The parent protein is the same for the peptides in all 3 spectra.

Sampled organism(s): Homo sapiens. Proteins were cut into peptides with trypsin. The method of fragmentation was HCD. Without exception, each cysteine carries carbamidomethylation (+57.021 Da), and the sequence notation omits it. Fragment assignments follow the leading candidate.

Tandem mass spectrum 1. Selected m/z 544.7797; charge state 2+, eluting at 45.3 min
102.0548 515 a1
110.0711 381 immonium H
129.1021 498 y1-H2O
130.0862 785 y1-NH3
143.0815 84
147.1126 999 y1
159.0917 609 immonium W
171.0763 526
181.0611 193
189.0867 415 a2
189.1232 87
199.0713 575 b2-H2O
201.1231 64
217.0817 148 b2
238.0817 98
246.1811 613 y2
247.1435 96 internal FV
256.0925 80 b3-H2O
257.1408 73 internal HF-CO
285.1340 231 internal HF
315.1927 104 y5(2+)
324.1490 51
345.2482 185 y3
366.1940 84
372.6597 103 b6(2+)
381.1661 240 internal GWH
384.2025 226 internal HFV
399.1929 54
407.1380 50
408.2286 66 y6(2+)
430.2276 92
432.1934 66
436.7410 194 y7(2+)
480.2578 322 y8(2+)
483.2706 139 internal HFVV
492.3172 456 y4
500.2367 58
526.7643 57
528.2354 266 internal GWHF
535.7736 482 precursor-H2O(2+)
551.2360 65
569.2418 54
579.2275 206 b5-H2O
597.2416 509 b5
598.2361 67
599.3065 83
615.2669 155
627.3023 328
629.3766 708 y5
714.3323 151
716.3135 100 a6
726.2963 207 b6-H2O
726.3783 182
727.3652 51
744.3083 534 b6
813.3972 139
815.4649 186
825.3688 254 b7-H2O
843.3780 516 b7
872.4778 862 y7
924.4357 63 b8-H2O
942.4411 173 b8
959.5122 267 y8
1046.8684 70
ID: [Acetyl]-SSGWHFVVK
Probability correct: 0.99

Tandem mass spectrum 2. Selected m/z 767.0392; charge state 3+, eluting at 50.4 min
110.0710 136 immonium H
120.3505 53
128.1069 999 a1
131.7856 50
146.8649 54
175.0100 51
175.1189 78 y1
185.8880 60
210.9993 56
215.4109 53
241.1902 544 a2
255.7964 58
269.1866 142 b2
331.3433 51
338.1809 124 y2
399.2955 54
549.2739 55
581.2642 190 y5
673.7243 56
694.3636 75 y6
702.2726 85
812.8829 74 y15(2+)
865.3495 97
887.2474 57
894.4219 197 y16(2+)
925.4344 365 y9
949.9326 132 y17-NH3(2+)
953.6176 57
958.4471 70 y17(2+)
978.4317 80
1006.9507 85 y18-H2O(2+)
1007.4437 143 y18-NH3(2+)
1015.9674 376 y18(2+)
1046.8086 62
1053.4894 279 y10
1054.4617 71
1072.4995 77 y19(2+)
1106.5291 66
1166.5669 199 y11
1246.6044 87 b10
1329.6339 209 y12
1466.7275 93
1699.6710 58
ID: [Acetyl]-LIDQYGTHYLQSGSLGGEYR
Probability correct: 0.99

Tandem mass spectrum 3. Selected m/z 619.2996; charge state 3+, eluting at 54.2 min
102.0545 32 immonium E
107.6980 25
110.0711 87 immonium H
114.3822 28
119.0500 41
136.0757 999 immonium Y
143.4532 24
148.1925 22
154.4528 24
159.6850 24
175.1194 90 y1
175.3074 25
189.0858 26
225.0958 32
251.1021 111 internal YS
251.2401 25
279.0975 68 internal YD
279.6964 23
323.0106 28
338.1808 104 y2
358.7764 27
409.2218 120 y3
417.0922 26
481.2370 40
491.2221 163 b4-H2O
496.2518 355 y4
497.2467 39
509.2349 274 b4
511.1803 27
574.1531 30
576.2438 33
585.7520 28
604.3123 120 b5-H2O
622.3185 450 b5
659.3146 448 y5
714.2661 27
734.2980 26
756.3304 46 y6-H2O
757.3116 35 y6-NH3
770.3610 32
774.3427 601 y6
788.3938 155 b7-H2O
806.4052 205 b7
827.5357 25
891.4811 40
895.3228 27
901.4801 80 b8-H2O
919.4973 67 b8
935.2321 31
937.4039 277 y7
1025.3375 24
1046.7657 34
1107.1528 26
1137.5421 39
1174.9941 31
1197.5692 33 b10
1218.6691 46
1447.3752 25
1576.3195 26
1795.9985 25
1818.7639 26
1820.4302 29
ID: [Acetyl]-ELSHLPSLYDYSAYR
Probability correct: 0.99

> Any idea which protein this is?
Complement component C7 (C7, P10643).

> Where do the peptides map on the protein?
ELSHLPSLYDYSAYR (279-293), LIDQYGTHYLQSGSLGGEYR (295-314), SSGWHFVVK (339-347).

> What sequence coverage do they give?
The covered part amounts to 44 of 843 residues (5%).